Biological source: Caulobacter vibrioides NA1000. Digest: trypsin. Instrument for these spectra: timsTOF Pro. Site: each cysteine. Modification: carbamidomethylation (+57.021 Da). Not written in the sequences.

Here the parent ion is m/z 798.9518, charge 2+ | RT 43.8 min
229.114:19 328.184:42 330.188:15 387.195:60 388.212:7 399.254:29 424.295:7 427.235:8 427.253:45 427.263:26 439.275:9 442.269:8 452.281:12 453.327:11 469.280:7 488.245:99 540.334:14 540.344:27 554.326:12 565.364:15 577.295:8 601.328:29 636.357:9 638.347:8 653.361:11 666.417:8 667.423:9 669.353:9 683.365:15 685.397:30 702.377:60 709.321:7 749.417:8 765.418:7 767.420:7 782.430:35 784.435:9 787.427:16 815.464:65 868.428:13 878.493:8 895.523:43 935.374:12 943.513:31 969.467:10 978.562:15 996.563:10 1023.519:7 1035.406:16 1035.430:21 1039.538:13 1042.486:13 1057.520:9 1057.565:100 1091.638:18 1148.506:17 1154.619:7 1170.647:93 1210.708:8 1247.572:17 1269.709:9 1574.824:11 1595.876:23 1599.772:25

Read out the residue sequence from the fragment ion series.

The precursor ion at m/z 798.9518 carries charge 2+, so its neutral mass is 1595.889 Da.

Starting from water plus a proton (19.018), the y series reads from the C-terminus:
y 387.195: +368.177 = a stretch of undetermined residues
y 488.245: +101.050 = T
y 601.328: +113.083 = L/I
y 702.377: +101.049 = T
y 815.464: +113.087 = L/I
y 943.513: +128.049 = Q
y 1057.565: +114.052 = N
y 1170.647: +113.082 = L/I
y 1269.709: +99.062 = V
What remains between the final y ion and the whole peptide (MH+)? 327.19 = a stretch of undetermined residues

b ladder, read from the N-terminal end, beginning with a proton (1.007):
b2 229.114: +228.107 = a gap that could be D + L/I, or E + V, or M + P
b3 328.184: +99.070 = V
b4 427.253: +99.069 = V
b5 540.334: +113.081 = L/I
b7 782.430: +242.096 = a gap that could be N + Q
b8 895.523: +113.093 = L/I
b9 996.563: +101.040 = T
b11 1210.708: +214.145 = a gap that could be L/I + T
Spacing between the final b ion and MH+ minus water: 368.18 = a stretch of undetermined residues

What the steps support is [228.107]VVLNQLTLT[368.177]; they leave the rest open. L is written for L/I.

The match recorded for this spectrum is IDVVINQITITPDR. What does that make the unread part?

- ID: calculated 228.111, observed 228.107
- PDR: calculated 368.181, observed 368.177
Total: 1595.888 Da calculated, 1595.889 Da from the precursor.

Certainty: 99%
Peaks accounted for: 229.11 -> b2, 328.18 -> b3, 387.20 -> y3, 427.25 -> b4, 488.25 -> y4, 540.33 -> b5, 601.33 -> y5, 636.36 -> b6-H2O, 702.38 -> y6, 765.42 -> b7-NH3, 782.43 -> b7, 815.46 -> y7, 878.49 -> b8-NH3, 895.52 -> b8, 943.51 -> y8, 978.56 -> b9-H2O, 996.56 -> b9, 1039.54 -> y9-H2O, 1057.57 -> y9, 1091.64 -> b10-H2O, 1170.65 -> y10, 1210.71 -> b11, 1269.71 -> y11